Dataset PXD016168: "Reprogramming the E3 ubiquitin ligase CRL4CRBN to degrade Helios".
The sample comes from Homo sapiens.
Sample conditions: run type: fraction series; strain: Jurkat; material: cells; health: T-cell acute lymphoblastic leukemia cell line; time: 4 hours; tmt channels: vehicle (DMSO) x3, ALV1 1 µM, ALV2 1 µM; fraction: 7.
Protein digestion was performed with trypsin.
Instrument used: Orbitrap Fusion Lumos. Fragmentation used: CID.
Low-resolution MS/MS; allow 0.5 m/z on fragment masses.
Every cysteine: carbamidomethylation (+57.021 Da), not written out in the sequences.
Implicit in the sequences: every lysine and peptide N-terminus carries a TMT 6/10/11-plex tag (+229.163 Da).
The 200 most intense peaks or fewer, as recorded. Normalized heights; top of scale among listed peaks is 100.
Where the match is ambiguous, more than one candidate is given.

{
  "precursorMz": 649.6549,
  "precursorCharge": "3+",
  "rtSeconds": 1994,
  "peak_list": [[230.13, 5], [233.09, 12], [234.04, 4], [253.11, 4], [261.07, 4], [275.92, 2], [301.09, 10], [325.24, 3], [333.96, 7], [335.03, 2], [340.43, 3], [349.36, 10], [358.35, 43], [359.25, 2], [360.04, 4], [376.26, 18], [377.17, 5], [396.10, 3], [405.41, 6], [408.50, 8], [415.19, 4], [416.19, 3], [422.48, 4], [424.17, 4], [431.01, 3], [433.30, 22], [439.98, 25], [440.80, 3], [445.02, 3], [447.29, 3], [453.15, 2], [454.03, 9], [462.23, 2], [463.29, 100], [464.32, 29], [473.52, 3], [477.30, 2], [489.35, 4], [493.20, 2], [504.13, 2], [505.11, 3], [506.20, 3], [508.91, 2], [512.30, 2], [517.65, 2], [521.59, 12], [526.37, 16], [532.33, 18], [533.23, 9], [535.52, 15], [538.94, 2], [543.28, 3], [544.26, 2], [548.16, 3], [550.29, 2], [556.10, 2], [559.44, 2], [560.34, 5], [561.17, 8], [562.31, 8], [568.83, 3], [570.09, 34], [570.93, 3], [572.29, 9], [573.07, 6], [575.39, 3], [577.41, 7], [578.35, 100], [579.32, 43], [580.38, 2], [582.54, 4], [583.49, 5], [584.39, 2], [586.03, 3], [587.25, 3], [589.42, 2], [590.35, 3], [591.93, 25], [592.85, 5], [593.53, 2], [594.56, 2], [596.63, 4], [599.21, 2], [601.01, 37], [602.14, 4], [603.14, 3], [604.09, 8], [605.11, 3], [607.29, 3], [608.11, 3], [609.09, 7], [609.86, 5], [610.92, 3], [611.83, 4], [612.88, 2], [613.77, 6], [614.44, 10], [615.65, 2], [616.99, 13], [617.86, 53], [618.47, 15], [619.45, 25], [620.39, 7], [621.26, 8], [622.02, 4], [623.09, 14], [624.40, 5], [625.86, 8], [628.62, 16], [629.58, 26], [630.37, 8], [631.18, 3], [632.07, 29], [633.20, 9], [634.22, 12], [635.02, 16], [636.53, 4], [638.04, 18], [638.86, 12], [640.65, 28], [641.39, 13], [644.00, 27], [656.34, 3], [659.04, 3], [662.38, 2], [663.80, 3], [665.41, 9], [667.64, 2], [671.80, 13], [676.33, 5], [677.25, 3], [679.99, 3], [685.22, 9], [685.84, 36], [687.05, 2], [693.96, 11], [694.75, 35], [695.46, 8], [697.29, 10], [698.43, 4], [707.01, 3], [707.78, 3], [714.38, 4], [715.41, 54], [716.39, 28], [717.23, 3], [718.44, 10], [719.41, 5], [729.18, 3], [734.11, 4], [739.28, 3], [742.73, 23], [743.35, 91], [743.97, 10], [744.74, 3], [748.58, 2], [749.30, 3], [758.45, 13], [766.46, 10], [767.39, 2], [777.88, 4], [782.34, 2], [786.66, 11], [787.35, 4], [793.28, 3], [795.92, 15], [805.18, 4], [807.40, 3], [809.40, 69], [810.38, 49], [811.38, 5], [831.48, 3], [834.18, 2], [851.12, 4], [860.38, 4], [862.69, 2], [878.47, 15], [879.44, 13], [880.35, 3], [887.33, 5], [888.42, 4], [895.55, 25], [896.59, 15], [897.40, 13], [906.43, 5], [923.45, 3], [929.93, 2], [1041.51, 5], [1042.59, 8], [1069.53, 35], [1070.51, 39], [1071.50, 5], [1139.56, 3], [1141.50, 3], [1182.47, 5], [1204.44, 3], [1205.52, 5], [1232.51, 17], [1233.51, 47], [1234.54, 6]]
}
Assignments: y1 = 376.26, y2 = 463.29, y4 = 715.41, y5 = 878.47, y5^2 = 439.98, y6 = 1041.51, y6^2 = 521.59, y7^2 = 570.09, b2 = 415.19, b5 = 809.40, b6 = 906.43, b6^2 = 454.03, b7 = 1069.53, b7^2 = 535.52, b8 = 1232.51, b8^2 = 616.99, b10^2 = 742.73, b7-H2O^2 = 526.37, a3 = 550.29, y3 or b3 = 578.35, y9^2 or b9^2 = 685.22, b11^2 or y11-H2O^2 = 786.66, parent-H2O^3 = 644.00, y1 iso1 = 377.17, y2 iso1 = 464.32, y4 iso1 = 716.39
Best hit: QGYACPYYHN(deam)SK
Conf.: good, 90%
Modifications: deamidation on N10
Formula: C82[13C]8H129N19[15N]2O25S
Error: +1.6 ppm
Bond coverage: 7 of 11
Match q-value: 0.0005
Source protein: RING finger protein unkempt homolog (UNK, Q9C0B0)
Location: 230-241
Protein's organism: Homo sapiens
Precursor neutral mass: 1945.943 Da
Residues whose order the peaks leave open: Q1-G2, Y3-C5, H9-N10